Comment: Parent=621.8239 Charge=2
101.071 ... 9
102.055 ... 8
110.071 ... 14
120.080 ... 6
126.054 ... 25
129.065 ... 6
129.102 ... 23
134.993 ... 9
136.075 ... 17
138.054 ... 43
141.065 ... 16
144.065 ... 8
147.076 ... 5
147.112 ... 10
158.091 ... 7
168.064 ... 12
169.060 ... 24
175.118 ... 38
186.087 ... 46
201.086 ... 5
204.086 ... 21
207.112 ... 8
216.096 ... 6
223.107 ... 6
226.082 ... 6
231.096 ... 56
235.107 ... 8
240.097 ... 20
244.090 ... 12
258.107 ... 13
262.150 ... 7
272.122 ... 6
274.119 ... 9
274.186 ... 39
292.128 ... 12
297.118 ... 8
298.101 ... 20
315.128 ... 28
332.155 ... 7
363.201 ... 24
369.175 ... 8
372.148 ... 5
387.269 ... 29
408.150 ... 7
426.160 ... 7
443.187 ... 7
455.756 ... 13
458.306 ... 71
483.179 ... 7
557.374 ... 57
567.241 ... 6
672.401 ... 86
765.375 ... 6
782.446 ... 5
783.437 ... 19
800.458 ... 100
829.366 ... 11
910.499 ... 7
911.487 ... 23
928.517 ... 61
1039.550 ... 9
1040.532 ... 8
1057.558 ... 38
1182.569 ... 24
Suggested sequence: ANEQQDVAIVR
How sure: 0.99
Competing matches: none in contention
Mods: none | Molecular formula: C51H87N17O19 | Calculated monoisotopic mass: 1241.6364 Da | Precursor mass error: -2.5 ppm | Cleavages seen: 9 of 10
Peak assignments:
* 800.458 = y7
* 672.401 = y6
* 458.306 = y4
* 928.517 = y8
* 557.374 = y5
* 186.087 = b2
* 274.186 = y2
* 1057.558 = y9
* 175.118 = y1
* 387.269 = y3
* 315.128 = b3
* 169.060 = b2-NH3
* 911.487 = y8-NH3
* 240.097 = int(EQ-H2O)
* 298.101 = b3-NH3
* 783.437 = y7-NH3
* 258.107 = int(EQ)
* 455.756 = y8-H2O^2
* 244.090 = int(NE)
* 1039.550 = y9-H2O
* 101.071 = immonium Q
* 102.055 = immonium E
* 297.118 = b3-H2O
* 1040.532 = y9-NH3
* 426.160 = b4-NH3
* 158.091 = a2
* 910.499 = y8-H2O
* 443.187 = b4
* 216.096 = int(NE-CO)
* 226.082 = int(NE-H2O)
* 372.148 = int(NEQ)
* 782.446 = y7-H2O

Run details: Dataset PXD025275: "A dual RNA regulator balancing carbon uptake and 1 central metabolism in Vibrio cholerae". In terms of species, the sample is from Vibrio cholerae O1 biovar El Tor str. N16961. Sample conditions: material: cell lysate immunoprecipitate; genotype: wild type with SPA-tagged vcdP over-expression plasmid; treatment: anti-FLAG pull-down; medium: LB; time: mid-log phase. The proteins were cleaved with trypsin. Instrument: Q Exactive Plus, HCD.